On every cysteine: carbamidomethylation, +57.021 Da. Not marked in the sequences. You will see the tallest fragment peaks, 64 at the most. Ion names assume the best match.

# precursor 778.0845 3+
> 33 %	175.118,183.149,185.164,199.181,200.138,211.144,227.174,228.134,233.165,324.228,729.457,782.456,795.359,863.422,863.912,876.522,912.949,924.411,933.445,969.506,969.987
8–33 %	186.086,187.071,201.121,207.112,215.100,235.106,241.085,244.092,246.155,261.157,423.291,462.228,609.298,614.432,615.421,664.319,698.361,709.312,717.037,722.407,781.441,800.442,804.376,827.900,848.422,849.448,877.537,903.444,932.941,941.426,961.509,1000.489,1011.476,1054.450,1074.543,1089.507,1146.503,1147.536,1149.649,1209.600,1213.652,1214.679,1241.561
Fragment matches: 863.422 (y14++), 324.228 (int. LPL), 969.506 (y16++), 912.949 (y15++), 876.522 (y7), 175.118 (y1), 200.138 (y3-NH3++), 729.457 (y6), 614.432 (y5), 827.900 (y13++), 1074.543 (y18++), 1149.649 (y9), 423.291 (int. PLLV)
Top candidate: ALPLLVACSEECIFDVVLKR (confidence 99%)
Mods: only the fixed ones
Theoretical neutral mass: 2331.2331 Da
Matched intensity: 31%
Bond coverage: 10 of 19
Stretches of unproven order: A1-L2, P3-L4, C8-E11, C12-I13, V16-K19

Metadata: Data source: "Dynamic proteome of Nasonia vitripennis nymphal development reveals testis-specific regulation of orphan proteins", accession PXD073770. Sample source (organism): Nasonia vitripennis. The proteins had been digested by trypsin. Instrument = Q Exactive HF.